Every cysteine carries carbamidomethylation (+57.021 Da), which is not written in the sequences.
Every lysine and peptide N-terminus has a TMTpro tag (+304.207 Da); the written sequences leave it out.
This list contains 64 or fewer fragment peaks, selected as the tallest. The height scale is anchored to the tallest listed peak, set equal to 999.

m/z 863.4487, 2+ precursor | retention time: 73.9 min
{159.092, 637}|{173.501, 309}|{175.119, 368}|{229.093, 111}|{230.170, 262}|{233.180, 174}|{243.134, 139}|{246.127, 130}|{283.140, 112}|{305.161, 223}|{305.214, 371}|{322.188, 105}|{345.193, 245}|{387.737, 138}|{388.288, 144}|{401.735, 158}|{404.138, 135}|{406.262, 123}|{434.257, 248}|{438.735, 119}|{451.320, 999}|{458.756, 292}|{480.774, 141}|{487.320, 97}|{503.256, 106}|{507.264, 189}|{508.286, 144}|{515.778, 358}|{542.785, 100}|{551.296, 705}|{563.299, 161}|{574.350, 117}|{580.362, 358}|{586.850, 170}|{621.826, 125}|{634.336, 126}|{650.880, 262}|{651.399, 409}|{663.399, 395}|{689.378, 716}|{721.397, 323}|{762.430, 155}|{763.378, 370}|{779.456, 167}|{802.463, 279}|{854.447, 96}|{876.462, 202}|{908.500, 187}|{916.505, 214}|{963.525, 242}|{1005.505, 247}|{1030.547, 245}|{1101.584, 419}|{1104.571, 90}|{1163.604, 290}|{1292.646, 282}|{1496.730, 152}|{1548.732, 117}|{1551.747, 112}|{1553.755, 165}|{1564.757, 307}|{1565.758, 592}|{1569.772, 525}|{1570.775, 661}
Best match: EEAELEVNSVFR (high)
Monoisotopic mass: 1724.8906 Da | Precursor error: -4.5 ppm | Share of listed intensity explained: 24% | Protein's organism: Rattus norvegicus | Precursor neutral mass: 1724.883 Da | Order taken from the database: S9-V10
Peak annotations: 175.119 is y1+ | 305.161 is y2-NH3+ | 305.214 is tag ion | 322.188 is y2+ | 406.262 is a1+ | 434.257 is b1+ | 508.286 is y4+ | 563.299 is b2+ | 634.336 is b3+ | 721.397 is y6+ | 763.378 is b4+ | 854.447 is prec-H2O++ | 876.462 is b5+ | 963.525 is y8+ | 1005.505 is b6+ | 1104.571 is b7+ | 1163.604 is y10+ | 1292.646 is y11+

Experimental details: Material from Rattus norvegicus was analysed. Experimental condition: material: whole brain. For digestion, trypsin was used. The mass spectrometer used was Orbitrap Fusion, with HCD as the fragmentation method.